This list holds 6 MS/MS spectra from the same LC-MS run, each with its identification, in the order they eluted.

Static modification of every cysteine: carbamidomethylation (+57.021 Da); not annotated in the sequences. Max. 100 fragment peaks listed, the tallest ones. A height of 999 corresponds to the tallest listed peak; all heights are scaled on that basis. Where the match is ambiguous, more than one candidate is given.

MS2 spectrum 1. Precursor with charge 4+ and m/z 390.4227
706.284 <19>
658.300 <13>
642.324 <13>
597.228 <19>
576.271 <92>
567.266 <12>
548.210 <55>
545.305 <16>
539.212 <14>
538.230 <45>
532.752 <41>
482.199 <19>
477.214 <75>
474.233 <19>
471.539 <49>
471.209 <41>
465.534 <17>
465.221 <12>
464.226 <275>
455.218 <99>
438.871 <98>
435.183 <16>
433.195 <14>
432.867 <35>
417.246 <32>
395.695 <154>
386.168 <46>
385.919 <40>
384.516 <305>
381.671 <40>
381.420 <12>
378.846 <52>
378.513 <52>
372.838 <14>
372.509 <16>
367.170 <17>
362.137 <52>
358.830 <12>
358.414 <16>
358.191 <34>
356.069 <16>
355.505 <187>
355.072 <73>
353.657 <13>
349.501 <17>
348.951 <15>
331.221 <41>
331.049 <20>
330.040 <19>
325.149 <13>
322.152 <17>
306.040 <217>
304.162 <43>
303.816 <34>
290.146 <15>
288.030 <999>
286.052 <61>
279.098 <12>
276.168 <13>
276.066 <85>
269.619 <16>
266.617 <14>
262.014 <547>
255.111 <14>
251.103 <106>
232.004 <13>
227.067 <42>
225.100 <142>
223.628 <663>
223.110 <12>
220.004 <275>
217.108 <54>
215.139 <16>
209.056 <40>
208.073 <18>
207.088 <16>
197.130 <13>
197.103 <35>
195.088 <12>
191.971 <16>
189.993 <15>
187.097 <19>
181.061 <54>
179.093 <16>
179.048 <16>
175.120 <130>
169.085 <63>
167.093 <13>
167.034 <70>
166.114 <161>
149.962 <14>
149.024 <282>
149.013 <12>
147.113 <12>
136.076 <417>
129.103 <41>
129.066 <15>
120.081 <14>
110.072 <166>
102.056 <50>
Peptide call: EN(+0.98)YSHHTQDDRR
Assignment confidence: 99%
Other contenders: none in contention
Observed mass: 1557.662 Da
Fragment ions: 175.120 = y1+ +R, 331.221 = y2+ +R, 166.114 = y2++, 223.628 = y3++ +D, 395.695 = y6++ +TQD, 464.226 = y7++ +H, 532.752 = y8++ +H, 355.505 = y8+++, 576.271 = y9++ +S, 384.516 = y9+++, 438.871 = y10+++ +Y, 477.214 = y11+++ +N(+0.98), 455.218 = y7-H2O++, 567.266 = y9-H2O++, 227.067 = b2-H2O+, 548.210 = b9-H2O++, 102.056 = a1+, 385.919 = precursor-H2O++++, 386.168 = precursor-NH3++++, 197.103 = internal-SH-CO, 207.088 = internal-SH-H2O, 223.110 = internal-YS-CO, 225.100 = internal-SH, 251.103 = internal-YS, 279.098 = internal-N(+0.98)Y, 482.199 = internal-HTQD, 110.072 = imm. H, 136.076 = imm. Y

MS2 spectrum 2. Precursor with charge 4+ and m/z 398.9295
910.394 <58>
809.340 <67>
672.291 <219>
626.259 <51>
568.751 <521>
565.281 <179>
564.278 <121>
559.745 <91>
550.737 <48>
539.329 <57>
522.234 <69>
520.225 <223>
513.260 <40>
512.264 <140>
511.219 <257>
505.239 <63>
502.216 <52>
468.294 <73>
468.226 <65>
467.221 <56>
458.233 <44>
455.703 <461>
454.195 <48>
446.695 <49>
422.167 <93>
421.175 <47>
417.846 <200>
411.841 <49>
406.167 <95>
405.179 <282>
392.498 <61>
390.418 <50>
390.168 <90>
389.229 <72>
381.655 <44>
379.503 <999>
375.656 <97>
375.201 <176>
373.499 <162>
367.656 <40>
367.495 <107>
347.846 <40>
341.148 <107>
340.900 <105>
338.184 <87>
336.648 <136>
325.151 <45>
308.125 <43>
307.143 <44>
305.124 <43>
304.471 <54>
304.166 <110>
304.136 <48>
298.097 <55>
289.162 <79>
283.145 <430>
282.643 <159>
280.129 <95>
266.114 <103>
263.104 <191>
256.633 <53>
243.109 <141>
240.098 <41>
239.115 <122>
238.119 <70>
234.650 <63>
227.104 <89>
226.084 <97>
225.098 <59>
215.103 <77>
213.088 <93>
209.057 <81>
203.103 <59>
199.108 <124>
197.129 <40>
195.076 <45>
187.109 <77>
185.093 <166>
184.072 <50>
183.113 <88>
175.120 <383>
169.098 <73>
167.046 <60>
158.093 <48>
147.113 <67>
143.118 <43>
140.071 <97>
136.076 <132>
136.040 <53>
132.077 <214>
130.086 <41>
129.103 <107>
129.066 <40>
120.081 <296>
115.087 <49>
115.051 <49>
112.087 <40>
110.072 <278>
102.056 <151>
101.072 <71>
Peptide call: NQVDPETHCHAER
Assignment confidence: 99%
Other contenders: none in contention
Observed mass: 1591.689 Da
Fragment ions: 175.120 = y1+ +R, 304.166 = y2+ +E, 375.201 = y3+ +A, 512.264 = y4+ +H, 256.633 = y4++, 672.291 = y5+ +C, 336.648 = y5++, 405.179 = y6++ +H, 910.394 = y7+ +T, 455.703 = y7++, 304.136 = y7+++, 520.225 = y8++ +E, 568.751 = y9++ +P, 379.503 = y9+++, 626.259 = y10++ +D, 417.846 = y10+++, 243.109 = b2+ +NQ, 158.093 = y1-NH3+, 446.695 = y7-H2O++, 511.219 = y8-H2O++, 559.745 = y9-H2O++, 225.098 = b2-H2O+, 226.084 = b2-NH3+, 325.151 = b3-NH3+, 185.093 = internal-DP-CO, 187.109 = internal-VD-CO, 199.108 = internal-PE-CO, 213.088 = internal-DP, 215.103 = internal-VD, 227.104 = internal-PE, 239.115 = internal-TH, 298.097 = internal-HC, 101.072 = imm. Q, 102.056 = imm. E, 110.072 = imm. H, 112.087 = imm. R-NH3, 304.471 = y7+++ isotope

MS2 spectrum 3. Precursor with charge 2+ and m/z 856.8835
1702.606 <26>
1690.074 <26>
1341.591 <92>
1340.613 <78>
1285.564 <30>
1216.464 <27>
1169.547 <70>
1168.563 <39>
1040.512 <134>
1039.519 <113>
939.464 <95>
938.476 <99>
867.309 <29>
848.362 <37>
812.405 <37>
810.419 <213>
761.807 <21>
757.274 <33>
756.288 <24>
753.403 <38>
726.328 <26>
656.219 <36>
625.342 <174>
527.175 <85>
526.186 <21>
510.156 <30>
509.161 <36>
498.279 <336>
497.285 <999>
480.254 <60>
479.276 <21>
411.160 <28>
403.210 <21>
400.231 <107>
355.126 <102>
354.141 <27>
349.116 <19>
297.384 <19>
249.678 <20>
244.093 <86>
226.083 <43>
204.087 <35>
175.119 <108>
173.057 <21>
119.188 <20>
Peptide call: ENQGDETQ(+0.98)GQQPPQR
Assignment confidence: 99%
Other contenders: none in contention
Observed mass: 1711.752 Da
Fragment ions: 175.119 = y1+ +R, 400.231 = y3+ +PQ, 497.285 = y4+ +P, 625.342 = y5+ +Q, 753.403 = y6+ +Q, 810.419 = y7+ +G, 939.464 = y8+ +Q(+0.98), 1040.512 = y9+ +T, 1169.547 = y10+ +E, 1341.591 = y12+ +GD, 244.093 = b2+ +EN, 1216.464 = b11+, 479.276 = y4-H2O+, 480.254 = y4-NH3+, 726.328 = y13-H2O++, 226.083 = b2-H2O+, 354.141 = b3-H2O+, 355.126 = b3-NH3+, 411.160 = b4-H2O+, 526.186 = b5-H2O+, 527.175 = b5-NH3+, 656.219 = b6-NH3+, 756.288 = b7-H2O+, 757.274 = b7-NH3+, 848.362 = precursor-NH3++, 173.057 = internal-GD

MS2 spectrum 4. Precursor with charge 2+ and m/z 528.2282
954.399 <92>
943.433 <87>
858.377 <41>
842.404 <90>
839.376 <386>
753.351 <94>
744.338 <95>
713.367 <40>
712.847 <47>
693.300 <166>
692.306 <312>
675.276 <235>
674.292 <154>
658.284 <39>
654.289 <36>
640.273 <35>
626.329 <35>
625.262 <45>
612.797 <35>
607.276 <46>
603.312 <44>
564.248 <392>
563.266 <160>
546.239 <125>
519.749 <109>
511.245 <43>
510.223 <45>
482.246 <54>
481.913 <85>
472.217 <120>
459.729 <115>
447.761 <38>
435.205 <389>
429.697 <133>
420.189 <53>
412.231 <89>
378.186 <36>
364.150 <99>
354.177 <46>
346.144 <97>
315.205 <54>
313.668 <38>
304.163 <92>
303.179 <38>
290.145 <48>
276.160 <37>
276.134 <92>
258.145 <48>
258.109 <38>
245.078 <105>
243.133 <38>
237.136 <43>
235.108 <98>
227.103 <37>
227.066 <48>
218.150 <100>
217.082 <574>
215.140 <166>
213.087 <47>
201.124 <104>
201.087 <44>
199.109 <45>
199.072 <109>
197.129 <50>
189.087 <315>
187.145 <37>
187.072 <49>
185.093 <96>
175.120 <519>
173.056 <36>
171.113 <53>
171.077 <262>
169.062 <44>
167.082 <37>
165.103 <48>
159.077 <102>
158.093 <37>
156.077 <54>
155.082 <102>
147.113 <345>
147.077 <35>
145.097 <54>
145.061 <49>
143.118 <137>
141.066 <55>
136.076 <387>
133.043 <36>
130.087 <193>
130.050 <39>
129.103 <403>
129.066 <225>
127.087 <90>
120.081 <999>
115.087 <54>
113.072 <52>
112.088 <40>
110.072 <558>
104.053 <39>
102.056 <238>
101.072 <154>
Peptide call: TDFQQ(+0.98)GCAK
Assignment confidence: 85%
Other contenders: TDFQ(+0.98)QGCAK (15%)
The peaks do not settle the modification site.
Observed mass: 1054.442 Da
Fragment ions for the leading candidate: 147.113 = y1+ +K, 218.150 = y2+ +A, 378.186 = y3+ +C, 435.205 = y4+ +G, 564.248 = y5+ +Q(+0.98), 692.306 = y6+ +Q, 839.376 = y7+ +F, 420.189 = y7++, 954.399 = y8+ +D, 217.082 = b2+ +TD, 364.150 = b3+ +F, 129.103 = y1-H2O+, 130.087 = y1-NH3+, 201.124 = y2-NH3+, 675.276 = y6-NH3+, 199.072 = b2-H2O+, 346.144 = b3-H2O+, 189.087 = a2+, 101.072 = imm. Q, 120.081 = imm. F, 133.043 = imm. C(cam)

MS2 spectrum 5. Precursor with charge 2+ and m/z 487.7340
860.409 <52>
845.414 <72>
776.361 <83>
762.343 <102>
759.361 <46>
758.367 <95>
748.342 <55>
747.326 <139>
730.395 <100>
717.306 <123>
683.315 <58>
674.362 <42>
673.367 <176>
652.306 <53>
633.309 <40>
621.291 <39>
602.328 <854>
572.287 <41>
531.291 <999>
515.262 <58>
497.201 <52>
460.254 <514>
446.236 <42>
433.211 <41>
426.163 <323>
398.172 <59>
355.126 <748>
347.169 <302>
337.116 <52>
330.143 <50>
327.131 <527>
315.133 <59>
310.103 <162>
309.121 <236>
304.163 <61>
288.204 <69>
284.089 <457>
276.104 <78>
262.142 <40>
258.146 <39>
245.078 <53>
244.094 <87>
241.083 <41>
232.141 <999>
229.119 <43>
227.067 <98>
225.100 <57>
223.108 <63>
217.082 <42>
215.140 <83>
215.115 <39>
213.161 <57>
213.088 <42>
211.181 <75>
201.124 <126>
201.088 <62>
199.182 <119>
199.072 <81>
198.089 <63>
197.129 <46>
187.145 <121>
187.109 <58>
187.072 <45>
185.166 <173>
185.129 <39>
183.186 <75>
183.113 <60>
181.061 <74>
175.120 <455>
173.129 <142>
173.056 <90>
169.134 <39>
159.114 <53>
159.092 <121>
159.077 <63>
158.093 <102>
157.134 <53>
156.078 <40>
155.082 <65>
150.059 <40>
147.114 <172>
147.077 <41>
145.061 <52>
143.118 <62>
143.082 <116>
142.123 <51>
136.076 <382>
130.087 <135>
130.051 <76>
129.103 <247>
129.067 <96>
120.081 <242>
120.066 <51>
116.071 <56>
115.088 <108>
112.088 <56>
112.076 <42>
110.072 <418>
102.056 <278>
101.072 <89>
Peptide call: EN(+0.98)GAAALDGR
Assignment confidence: 99%
Other contenders: none in contention
Observed mass: 973.453 Da
Fragment ions: 175.120 = y1+ +R, 232.141 = y2+ +G, 347.169 = y3+ +D, 460.254 = y4+ +L, 531.291 = y5+ +A, 602.328 = y6+ +A, 673.367 = y7+ +A, 845.414 = y9+ +N(+0.98)G, 245.078 = b2+ +EN(+0.98), 158.093 = y1-NH3+, 215.115 = y2-NH3+, 330.143 = y3-NH3+, 227.067 = b2-H2O+, 284.089 = b3-H2O+, 355.126 = b4-H2O+, 426.163 = b5-H2O+, 497.201 = b6-H2O+, 102.056 = a1+, 217.082 = a2+, 101.072 = internal-GA-CO, 115.088 = internal-AA-CO, 129.067 = internal-GA, 143.082 = internal-AA, 145.061 = internal-N(+0.98)G-CO, 157.134 = internal-AL-CO, 173.056 = internal-N(+0.98)G, 185.129 = internal-AL, 201.124 = internal-LD-CO, 229.119 = internal-LD, 244.094 = internal-N(+0.98)GA, 315.133 = internal-N(+0.98)GAA, 112.088 = imm. R-NH3

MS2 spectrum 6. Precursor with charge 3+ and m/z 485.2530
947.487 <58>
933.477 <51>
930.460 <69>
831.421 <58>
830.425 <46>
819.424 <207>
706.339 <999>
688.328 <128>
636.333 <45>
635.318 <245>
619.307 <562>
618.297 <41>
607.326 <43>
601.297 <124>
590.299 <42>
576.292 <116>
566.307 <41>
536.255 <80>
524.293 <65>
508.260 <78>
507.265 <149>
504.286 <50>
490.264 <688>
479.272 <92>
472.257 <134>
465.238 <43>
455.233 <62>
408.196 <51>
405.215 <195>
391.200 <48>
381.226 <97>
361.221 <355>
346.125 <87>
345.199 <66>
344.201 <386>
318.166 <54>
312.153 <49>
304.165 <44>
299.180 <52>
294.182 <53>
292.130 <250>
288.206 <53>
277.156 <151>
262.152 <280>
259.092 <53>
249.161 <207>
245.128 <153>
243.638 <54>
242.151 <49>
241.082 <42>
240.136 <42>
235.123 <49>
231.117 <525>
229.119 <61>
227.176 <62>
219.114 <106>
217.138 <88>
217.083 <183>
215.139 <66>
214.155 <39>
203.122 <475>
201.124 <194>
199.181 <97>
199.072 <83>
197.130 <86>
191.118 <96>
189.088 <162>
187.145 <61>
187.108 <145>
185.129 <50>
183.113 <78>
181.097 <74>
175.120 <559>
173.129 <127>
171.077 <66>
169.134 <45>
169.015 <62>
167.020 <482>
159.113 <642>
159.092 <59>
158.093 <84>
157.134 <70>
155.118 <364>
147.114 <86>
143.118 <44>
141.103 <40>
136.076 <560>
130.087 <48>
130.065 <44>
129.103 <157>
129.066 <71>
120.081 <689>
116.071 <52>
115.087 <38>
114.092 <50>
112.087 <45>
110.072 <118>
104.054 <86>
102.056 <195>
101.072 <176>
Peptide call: VMLYQISEEVSR
Assignment confidence: 99%
Other contenders: none in contention
Observed mass: 1452.737 Da
Fragment ions: 175.120 = y1+ +R, 262.152 = y2+ +S, 361.221 = y3+ +V, 490.264 = y4+ +E, 619.307 = y5+ +E, 706.339 = y6+ +S, 819.424 = y7+ +I, 947.487 = y8+ +Q, 231.117 = b2+ +VM, 344.201 = b3+ +L, 507.265 = b4+ +Y, 158.093 = y1-NH3+, 245.128 = y2-NH3+, 472.257 = y4-H2O+, 601.297 = y5-H2O+, 688.328 = y6-H2O+, 930.460 = y8-NH3+, 465.238 = y8-H2O++, 618.297 = b5-NH3+, 203.122 = a2+, 479.272 = a4+, 159.113 = internal-VS-CO, 173.129 = internal-IS-CO, 183.113 = internal-IS-H2O, 187.108 = internal-VS, 189.088 = internal-SE-CO, 199.072 = internal-SE-H2O, 201.124 = internal-IS, 214.155 = internal-QI-CO, 217.083 = internal-SE, 229.119 = internal-EV, 241.082 = internal-EE-H2O, 242.151 = internal-QI, 249.161 = internal-LY-CO, 259.092 = internal-EE, 277.156 = internal-LY, 292.130 = internal-YQ, 346.125 = internal-SEE, 405.215 = internal-LYQ, 408.196 = internal-MLY, 536.255 = internal-MLYQ, 101.072 = imm. Q, 102.056 = imm. E, 104.054 = imm. M, 112.087 = imm. R-NH3, 136.076 = imm. Y

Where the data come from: The sample was taken from Homo sapiens. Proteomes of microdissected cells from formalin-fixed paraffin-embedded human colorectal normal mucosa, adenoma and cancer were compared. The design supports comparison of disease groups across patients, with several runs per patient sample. The sample: material: colorectal tissue, microdissected cells (FFPE); clinical group: cancer. Cleaved with trypsin. Dissociation method: HCD.